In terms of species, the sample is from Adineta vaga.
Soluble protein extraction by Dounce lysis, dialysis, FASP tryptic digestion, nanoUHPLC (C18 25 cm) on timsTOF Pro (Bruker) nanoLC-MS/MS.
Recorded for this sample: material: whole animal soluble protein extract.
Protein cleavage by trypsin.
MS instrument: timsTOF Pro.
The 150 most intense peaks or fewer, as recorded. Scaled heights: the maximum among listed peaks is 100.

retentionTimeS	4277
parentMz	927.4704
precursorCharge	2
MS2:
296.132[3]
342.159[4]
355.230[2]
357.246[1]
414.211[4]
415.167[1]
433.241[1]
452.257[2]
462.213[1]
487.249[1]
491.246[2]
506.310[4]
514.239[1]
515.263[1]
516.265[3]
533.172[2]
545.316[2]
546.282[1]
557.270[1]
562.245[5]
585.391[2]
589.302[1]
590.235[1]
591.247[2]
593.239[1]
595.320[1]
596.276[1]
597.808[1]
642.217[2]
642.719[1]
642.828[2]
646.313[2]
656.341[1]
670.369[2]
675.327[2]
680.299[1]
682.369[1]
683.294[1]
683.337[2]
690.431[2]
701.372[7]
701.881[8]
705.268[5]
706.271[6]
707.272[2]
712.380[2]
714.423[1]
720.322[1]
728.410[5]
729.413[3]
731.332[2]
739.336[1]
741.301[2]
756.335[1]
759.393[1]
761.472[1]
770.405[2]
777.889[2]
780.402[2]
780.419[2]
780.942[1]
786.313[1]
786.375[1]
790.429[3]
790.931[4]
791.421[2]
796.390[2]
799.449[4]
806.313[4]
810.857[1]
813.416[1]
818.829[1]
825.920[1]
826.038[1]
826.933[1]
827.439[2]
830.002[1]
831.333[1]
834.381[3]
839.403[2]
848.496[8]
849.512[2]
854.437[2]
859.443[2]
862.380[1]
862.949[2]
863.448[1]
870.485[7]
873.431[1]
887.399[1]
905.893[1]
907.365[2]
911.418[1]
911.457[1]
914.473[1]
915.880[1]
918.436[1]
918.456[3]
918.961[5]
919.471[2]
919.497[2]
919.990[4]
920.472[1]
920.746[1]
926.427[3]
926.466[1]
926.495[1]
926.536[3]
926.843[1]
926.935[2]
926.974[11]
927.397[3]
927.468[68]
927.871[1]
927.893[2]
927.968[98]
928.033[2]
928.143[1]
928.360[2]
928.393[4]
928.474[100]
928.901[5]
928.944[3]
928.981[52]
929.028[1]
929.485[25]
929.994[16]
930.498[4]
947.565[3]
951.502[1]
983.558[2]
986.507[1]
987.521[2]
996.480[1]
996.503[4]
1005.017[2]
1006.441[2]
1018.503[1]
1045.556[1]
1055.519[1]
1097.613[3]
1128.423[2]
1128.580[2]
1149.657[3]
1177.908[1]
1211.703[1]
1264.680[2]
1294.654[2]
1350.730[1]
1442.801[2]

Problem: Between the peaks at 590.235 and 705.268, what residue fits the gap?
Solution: Spacing 115.033 -> aspartate (D), residue mass 115.027.

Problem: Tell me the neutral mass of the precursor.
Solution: It is 1852.926 Da, since (m/z − 1.00728) × 2 gives that value.

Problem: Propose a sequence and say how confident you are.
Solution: MYSAHDTTVSAALAFLR
Assignment confidence: 0.99

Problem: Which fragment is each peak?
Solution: y4 at 506.310, b5 at 590.235, y6 at 690.431, y13²⁺ at 701.372, b6 at 705.268, y7 at 761.472, y15²⁺ at 780.419, b7 at 806.313, y8 at 848.496, b8 at 907.365, precursor-H2O²⁺ at 918.456, precursor-NH3²⁺ at 918.961, precursor-NH3²⁺ 13C at 919.471, precursor²⁺ at 927.468, precursor²⁺ 13C at 927.968, y9 at 947.565, b9 at 1006.441, y11 at 1149.657, y12 at 1264.680
Further peaks fit a co-eluting peptide: FGHYGIAISLITYEDR [z=2] - b3 at 342.159, b5 at 562.245, b6 at 675.327, y6 at 796.390, b8 at 859.443, y8 at 996.503, y12 at 1350.730